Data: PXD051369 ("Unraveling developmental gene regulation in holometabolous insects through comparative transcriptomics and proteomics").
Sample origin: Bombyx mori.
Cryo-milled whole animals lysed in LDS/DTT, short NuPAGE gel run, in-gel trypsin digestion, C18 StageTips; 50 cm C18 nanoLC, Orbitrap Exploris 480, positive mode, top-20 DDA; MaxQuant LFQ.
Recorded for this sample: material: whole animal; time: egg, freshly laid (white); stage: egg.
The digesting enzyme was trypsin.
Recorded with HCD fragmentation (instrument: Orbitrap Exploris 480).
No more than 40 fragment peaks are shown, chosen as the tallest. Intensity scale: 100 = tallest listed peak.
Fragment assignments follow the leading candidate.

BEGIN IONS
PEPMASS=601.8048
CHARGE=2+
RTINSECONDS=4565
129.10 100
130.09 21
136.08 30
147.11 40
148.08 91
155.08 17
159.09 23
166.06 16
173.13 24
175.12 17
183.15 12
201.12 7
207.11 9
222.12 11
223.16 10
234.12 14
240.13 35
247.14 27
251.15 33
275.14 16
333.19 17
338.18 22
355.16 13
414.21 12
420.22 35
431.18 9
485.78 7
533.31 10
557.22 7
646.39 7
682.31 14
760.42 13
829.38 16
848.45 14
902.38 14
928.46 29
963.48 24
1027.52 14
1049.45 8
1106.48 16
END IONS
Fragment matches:
ion	m/z
y1-H2O	129.10
y1-NH3	130.09
y1	147.11
Imm-W	159.09
b2-H2O	240.13
y2	333.19
b3	355.16
y3	420.22
y4	533.31
b5	557.22
y5	646.39
y7	848.45
ID: EKN[Ammonia-loss]SDLISWK (0.75)
Observed mass: 1201.595 Da